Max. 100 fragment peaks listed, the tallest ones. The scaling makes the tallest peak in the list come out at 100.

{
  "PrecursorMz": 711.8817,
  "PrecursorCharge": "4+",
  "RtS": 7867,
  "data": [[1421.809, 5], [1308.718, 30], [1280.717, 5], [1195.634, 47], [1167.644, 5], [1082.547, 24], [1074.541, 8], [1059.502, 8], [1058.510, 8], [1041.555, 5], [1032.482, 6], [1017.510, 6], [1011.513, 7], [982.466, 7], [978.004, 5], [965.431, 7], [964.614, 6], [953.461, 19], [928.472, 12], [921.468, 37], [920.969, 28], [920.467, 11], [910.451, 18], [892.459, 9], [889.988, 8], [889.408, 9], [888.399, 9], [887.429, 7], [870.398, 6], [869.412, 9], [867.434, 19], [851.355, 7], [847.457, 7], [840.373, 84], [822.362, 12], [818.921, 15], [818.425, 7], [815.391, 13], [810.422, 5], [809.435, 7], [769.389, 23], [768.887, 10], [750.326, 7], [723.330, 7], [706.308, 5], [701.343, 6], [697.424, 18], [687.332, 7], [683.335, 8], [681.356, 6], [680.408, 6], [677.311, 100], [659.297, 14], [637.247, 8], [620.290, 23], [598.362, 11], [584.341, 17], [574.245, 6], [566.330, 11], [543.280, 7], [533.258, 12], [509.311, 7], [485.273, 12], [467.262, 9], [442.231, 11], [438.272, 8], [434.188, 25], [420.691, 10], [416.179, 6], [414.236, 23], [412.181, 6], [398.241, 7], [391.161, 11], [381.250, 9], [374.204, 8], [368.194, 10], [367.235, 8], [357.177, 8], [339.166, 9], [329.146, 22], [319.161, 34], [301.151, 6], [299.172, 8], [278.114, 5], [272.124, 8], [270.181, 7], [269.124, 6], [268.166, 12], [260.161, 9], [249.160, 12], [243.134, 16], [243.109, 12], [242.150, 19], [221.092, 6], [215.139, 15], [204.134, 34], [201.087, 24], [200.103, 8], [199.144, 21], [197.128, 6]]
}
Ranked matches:
1. VVAQSVLPGILQGDKSDALLYGSVDN[+0.9840]GK	0.99
Modifications: deamidation on N26; Formula: C125H206N32O43; Theoretical neutral mass: 2843.4917 Da; Explained intensity: 41%; Neutral mass: 2843.498 Da
Fragment ions: 199.144 is b_2 | 204.134 is y_2 | 268.166 is internal LPG | 270.181 is b_3 | 299.172 is internal VAQ | 301.151 is y_3-H2O | 319.161 is y_3 | 367.235 is internal VLPG | 381.250 is internal LPGI | 398.241 is b_4 | 412.181 is y_8-NH3++ | 416.179 is y_4-H2O | 420.691 is y_8++ | 434.188 is y_4 | 467.262 is b_5-H2O | 485.273 is b_5 | 509.311 is internal PGILQ | 533.258 is y_5 | 566.330 is b_6-H2O | 584.341 is b_6 | 620.290 is y_6 | 659.297 is y_7-H2O | 677.311 is y_7 | 697.424 is b_7 | 822.362 is y_8-H2O | 840.373 is y_8 | 889.988 is b_18++ | 953.461 is y_9 | 1017.510 is y_20-NH3++ | 1074.541 is y_21++

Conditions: The origin of the sample is Arabidopsis thaliana. Sample conditions: material: seedlings; time: 8 days growth, 6 h biotin labelling; medium: liquid medium; extract: streptavidin-purified biotinylated proteins, on-bead trypsin digest. Digestion was done with trypsin. Instrument for these spectra: Q Exactive Plus.